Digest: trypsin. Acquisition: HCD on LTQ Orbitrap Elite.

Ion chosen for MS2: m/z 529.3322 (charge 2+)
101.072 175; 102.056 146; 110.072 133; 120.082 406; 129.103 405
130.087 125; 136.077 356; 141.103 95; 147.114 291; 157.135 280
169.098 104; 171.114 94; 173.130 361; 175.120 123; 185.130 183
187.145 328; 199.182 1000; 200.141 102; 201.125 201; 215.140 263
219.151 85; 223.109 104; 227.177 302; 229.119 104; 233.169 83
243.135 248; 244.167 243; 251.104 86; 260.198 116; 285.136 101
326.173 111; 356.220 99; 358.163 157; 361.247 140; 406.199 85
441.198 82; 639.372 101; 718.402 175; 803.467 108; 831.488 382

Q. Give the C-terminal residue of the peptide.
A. That is lysine (K).

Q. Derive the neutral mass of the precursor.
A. (m/z − 1.00728) × 2 = 1056.650 Da.

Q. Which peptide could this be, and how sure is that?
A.
1) LIIDEITLK: confident

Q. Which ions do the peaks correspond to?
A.
ion	m/z
immonium E	102.06
y1-H2O	129.10
y1-NH3	130.09
y1	147.11
a2	199.18
b2	227.18
y2	260.20
int. IDE	358.16
y3	361.25
y6	718.40
y7	831.49